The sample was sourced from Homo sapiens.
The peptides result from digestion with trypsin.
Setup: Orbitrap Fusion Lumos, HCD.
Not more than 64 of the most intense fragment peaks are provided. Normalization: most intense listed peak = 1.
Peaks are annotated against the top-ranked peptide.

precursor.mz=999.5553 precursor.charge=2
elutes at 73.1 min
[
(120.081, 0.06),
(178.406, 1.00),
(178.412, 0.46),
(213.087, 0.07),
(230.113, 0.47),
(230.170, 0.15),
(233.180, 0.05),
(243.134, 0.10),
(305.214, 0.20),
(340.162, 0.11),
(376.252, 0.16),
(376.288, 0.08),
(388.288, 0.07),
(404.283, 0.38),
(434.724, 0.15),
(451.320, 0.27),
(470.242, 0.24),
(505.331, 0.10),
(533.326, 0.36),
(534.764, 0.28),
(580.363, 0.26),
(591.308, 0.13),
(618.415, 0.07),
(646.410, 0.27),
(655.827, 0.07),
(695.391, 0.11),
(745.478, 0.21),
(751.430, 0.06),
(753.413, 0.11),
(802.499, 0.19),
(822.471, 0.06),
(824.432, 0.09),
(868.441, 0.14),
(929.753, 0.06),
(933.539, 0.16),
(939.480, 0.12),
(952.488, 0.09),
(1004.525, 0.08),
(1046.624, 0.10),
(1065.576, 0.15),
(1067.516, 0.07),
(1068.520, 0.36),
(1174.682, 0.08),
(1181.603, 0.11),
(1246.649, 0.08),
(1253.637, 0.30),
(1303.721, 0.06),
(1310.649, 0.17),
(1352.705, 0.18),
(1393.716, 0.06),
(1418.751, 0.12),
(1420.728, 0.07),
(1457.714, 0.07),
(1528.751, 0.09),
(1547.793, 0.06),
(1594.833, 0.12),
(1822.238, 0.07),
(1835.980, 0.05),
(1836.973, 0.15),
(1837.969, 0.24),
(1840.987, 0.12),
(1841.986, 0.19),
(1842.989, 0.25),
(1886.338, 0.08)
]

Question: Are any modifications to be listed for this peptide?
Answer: Yes, a TMTpro tag on the N-terminus and a TMTpro tag on K12.

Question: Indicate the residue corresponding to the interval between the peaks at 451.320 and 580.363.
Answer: Spacing 129.043 -> glutamate (E), residue mass 129.043.

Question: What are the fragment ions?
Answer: 404.28 [b1], 533.33 [b2], 1253.64 [y8], 451.32 [y1], 646.41 [b3], 580.36 [y2], 745.48 [b4], 305.21 [cleaved tag], 802.50 [b5], 1352.71 [y9], 933.54 [b6], 1065.58 [y6], 1418.75 [b10], 1594.83 [y11], 695.39 [y3], 1046.62 [b7], 505.33 [a2], 952.49 [y5], 824.43 [y4], 376.29 [a1], 1174.68 [b8], 618.42 [a3], 1303.72 [b9], 1547.79 [b11]

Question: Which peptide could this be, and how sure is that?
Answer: (tmtpro)-VEIVGMLQEDEK(tmtpro)
Probability correct: 0.99

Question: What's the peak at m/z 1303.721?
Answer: The annotation at m/z 1303.721 is b9, which stands for the first 9 residues (VEIVGMLQE), charge 1+.

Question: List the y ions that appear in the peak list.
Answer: y1, y2, y3, y4, y5, y6, y8, y9 and y11.